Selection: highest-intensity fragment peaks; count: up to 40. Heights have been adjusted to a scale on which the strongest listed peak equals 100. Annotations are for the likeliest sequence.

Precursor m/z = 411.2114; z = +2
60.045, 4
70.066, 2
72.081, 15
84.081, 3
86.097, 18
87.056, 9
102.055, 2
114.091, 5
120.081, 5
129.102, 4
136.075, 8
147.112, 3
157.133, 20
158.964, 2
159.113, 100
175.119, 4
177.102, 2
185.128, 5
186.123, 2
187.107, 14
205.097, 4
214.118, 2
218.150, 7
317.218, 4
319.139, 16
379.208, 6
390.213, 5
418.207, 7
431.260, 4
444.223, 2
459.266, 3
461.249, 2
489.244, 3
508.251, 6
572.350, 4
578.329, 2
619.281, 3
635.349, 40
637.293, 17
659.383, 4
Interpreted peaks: 175.12 [y1+ +R], 379.21 [y3+ +GF], 508.25 [y4+ +E], 637.29 [y5+ +E], 185.13 [b2+ +AL], 619.28 [y5-H2O+], 157.13 [a2+], 86.10 [imm. L/I], 102.06 [imm. E], 120.08 [imm. F]
ID: ALEEGFR (0.95)
PTMs: none
Molecular formula: C36H56N10O12
Precursor mass error: +0.4 ppm
Explained intensity: 23%
Bonds covered: 4 of 6
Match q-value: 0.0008
Source protein: A-type ATP synthase subunit A (atpA, A0A060HN08)

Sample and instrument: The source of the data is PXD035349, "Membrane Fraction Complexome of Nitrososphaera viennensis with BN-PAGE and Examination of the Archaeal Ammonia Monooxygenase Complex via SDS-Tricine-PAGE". Sample organism: Nitrososphaera viennensis EN76. The sample: strain: EN76; material: membrane fraction; medium: freshwater medium with ammonium chloride and pyruvate; setting: continuous bioreactor culture; extract: n-dodecyl-beta-D-maltoside solubilised membrane proteins, gel bands. Protease for the digest: trypsin. The peptides were measured on Q Exactive HF. The peak lists were processed by MaxQuant, which moves fragments of known charge to their 1+ m/z.